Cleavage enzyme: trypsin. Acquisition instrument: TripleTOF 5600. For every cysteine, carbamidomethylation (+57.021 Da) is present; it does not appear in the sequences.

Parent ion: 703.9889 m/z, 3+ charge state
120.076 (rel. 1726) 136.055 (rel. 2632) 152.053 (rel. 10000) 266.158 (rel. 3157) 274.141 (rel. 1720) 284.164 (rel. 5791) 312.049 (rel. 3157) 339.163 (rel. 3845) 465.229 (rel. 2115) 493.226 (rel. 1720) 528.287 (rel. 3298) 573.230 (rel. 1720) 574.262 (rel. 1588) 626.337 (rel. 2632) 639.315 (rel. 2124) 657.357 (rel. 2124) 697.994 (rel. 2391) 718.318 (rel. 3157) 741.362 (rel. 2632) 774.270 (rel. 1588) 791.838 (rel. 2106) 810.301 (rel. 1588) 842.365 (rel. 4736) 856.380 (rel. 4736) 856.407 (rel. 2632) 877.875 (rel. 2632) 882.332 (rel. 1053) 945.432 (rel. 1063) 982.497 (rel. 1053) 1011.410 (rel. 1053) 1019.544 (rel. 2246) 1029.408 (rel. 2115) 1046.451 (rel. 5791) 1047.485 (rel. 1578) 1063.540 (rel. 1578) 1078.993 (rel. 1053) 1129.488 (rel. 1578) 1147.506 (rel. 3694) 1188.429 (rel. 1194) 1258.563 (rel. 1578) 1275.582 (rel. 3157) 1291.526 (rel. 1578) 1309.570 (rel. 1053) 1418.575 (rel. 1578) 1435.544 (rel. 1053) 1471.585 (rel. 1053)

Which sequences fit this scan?
1) QNLATFCQTW[Trp->Kynurenin]DDENVHK, probability 0.90

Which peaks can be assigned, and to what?
m/z 626.337: y5
m/z 741.362: y6
m/z 856.380: y7
m/z 1046.451: y8
m/z 1147.506: y9
m/z 574.262: y9++
m/z 1275.582: y10
m/z 718.318: y11++
m/z 791.838: y12++
m/z 842.365: y13++
m/z 877.875: y14++
m/z 528.287: b5
m/z 1029.408: y8-NH3
m/z 1129.488: y9-H2O
m/z 1258.563: y10-NH3
m/z 1418.575: y11-NH3
m/z 339.163: b3-NH3
m/z 945.432: b8-H2O
m/z 1047.485: b9-NH3
m/z 697.994: parent-H2O+++

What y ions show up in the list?
y5, y6, y7, y8, y9, y10, y11, y12, y13 and y14.

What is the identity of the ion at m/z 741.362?
mz=741.362; ion=y6; description=the last 6 residues (DENVHK), charge 1+

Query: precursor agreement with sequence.
By calculation the m/z is 703.9813, which means an error of +10.7 ppm.